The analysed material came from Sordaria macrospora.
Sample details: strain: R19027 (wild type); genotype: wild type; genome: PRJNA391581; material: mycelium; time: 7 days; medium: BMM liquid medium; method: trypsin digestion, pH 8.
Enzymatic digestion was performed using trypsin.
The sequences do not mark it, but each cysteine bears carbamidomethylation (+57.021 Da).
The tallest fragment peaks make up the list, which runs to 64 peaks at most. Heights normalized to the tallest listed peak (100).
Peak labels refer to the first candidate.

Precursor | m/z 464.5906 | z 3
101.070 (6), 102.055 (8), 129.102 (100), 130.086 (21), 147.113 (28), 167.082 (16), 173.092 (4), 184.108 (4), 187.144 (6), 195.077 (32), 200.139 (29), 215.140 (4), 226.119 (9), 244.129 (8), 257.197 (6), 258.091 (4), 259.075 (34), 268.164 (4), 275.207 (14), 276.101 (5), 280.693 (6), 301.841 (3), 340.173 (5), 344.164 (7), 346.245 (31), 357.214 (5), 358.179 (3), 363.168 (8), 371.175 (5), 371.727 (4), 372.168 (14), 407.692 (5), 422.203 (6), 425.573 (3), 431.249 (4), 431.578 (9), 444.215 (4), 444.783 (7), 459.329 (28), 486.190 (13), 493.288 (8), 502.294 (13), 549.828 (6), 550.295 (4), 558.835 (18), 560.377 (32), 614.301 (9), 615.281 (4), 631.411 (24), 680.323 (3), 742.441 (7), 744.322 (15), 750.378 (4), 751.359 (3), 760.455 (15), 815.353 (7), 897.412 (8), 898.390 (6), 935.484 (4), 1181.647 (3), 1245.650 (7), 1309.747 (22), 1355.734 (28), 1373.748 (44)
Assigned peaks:
* 147.113 = y1 +K
* 275.207 = y2 +K
* 346.245 = y3 +A
* 459.329 = y4 +I
* 560.377 = y5 +T
* 280.693 = y5++
* 631.411 = y6 +A
* 760.455 = y7 +E
* 444.783 = y8++ +K
* 502.294 = y9++ +D
* 558.835 = y10++ +I
* 276.101 = b2 +QM(ox)
* 1245.650 = b11
* 129.102 = y1-H2O
* 130.086 = y1-NH3
* 257.197 = y2-H2O
* 742.441 = y7-H2O
* 371.727 = y7-H2O++
* 493.288 = y9-H2O++
* 549.828 = y10-H2O++
* 258.091 = b2-H2O
* 259.075 = b2-NH3
* 371.175 = b3-H2O
* 614.301 = b5-H2O
* 615.281 = b5-NH3
* 744.322 = b6-NH3
* 815.353 = b7-NH3
* 407.692 = b7-H2O++
* 1181.647 = b11-CH4SO
* 101.070 = a1
* 173.092 = internal AT
* 187.144 = internal TI-CO
* 200.139 = internal AK
* 215.140 = internal TI
* 244.129 = internal DK
* 357.214 = internal IDK
* 102.055 = immonium E
Putative peptide: QM(ox)IDKEATIAKK (firm, 99%)
Precursor error: +0.7 ppm; Matched intensity: 66%; Backbone bonds with an ion: 10 of 11; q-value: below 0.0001; From protein: MPN domain-containing protein (SMACR_01502, A0A8S8ZL55); Protein's organism: Sordaria macrospora; Precursor neutral mass: 1390.750 Da